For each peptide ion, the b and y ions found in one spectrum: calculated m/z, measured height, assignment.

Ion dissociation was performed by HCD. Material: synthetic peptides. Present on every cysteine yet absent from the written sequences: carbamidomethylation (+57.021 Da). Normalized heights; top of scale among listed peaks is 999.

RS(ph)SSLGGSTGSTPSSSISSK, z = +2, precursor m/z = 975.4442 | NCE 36
147.113	310	y1
234.145	470	y2
321.177	999	y3
324.107	140	b2
434.261	210	y4
498.171	60	b4
521.293	210	y5
608.325	180	y6
695.357	50	y7
792.410	669	y8
893.457	80	y9
970.399	60	b10
1138.559	50	y12
1158.479	60	b12

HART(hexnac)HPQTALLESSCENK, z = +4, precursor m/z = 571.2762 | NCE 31
147.113	80	y1
261.156	140	y2
275.618	20	y4(2+)
319.134	20	y5(2+)
362.650	40	y6(2+)
378.188	50	b8(3+)
390.198	90	y3
401.867	70	b9(3+)
516.255	50	b7(2+)
549.281	10	b13(3+)
550.229	220	y4
566.778	120	b8(2+)
602.297	709	b9(2+)
637.261	290	y5
658.839	999	b10(2+)
715.381	360	b11(2+)
724.293	659	y6
779.902	140	b12(2+)
806.390	80	b5
853.336	320	y7
966.420	60	y8

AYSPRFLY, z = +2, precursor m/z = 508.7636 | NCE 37
182.081	190	y1
235.108	230	b2
295.165	20	y2
322.140	30	b3
348.197	30	y5(2+)
575.294	60	b5
598.335	80	y4
695.388	589	y5
722.362	50	b6
782.420	999	y6
835.446	20	b7
945.483	80	y7

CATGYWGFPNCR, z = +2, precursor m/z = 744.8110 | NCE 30
175.119	70	y1
232.075	250	b2
333.123	230	b3
390.144	40	b4
546.245	869	y4
553.208	50	b5
693.314	230	y5
750.335	999	y6
796.308	50	b7
936.414	969	y7
1099.478	280	y8
1156.499	410	y9
1257.547	420	y10

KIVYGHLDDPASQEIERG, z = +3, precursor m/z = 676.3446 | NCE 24
463.758	200	b8(2+)
474.267	200	y4
493.749	699	y9(2+)
521.272	999	b9(2+)
569.798	200	b10(2+)
603.310	400	y5
605.317	500	b11(2+)
648.833	200	b12(2+)
665.318	100	y12(2+)
698.398	100	b6
712.862	200	b13(2+)
731.368	200	y6
762.358	100	y14(2+)
777.383	200	b14(2+)
818.400	500	y7
843.890	200	y15(2+)
893.424	599	y16(2+)
949.966	500	y17(2+)
986.490	500	y9
1041.536	200	b9